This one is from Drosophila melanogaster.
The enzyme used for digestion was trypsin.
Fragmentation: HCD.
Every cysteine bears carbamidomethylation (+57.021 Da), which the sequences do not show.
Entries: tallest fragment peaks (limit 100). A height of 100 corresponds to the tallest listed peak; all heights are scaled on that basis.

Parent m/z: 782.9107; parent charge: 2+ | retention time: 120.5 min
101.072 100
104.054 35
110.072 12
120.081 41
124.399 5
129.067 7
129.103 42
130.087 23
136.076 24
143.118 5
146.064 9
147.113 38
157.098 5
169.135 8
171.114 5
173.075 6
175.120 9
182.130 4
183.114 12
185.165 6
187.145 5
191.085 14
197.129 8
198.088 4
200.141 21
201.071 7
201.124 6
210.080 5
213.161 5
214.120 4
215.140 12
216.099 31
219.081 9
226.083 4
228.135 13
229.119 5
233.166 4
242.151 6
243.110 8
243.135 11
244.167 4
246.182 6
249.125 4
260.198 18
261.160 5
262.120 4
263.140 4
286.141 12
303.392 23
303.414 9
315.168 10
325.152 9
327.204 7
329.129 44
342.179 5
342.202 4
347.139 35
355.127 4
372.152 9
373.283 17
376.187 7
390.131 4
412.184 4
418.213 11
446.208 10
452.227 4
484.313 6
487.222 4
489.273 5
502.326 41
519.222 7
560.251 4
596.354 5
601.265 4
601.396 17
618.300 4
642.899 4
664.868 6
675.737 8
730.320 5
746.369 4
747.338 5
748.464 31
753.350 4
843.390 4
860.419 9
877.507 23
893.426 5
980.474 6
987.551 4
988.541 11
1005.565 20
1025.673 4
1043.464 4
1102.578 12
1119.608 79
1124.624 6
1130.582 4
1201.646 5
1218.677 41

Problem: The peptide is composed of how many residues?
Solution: The peptide is 13 residues long.

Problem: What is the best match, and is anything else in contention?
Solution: MSQVNQEFVELIK - firm, 99%

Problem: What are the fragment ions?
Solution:
101.072 → Q immonium
104.054 → M immonium
120.081 → F immonium
129.103 → y1-H2O
130.087 → y1-NH3
147.113 → y1
191.085 → a2
198.088 → int SQ-H2O
200.141 → int QV-CO
201.071 → b2-H2O
201.124 → int VE-CO
214.120 → int VN
215.140 → int EL-CO
216.099 → int SQ
219.081 → b2
228.135 → int QV
229.119 → int VE
243.110 → int NQ
243.135 → int EL
260.198 → y2
315.168 → int SQV
329.129 → b3-H2O
342.179 → int QVN
342.202 → int VEL
347.139 → b3
372.152 → int NQE
373.283 → y3
376.187 → int EFV
418.213 → a4
446.208 → b4
484.313 → y4-H2O
489.273 → int FVEL
502.326 → y4
519.222 → int NQEF
560.251 → b5
601.396 → y5
664.868 → y11-H2O++
748.464 → y6
877.507 → y7
987.551 → y8-H2O
988.541 → y8-NH3
1005.565 → y8
1102.578 → y9-NH3
1119.608 → y9
1201.646 → y10-NH3
1218.677 → y10

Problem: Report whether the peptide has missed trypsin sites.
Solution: No, none.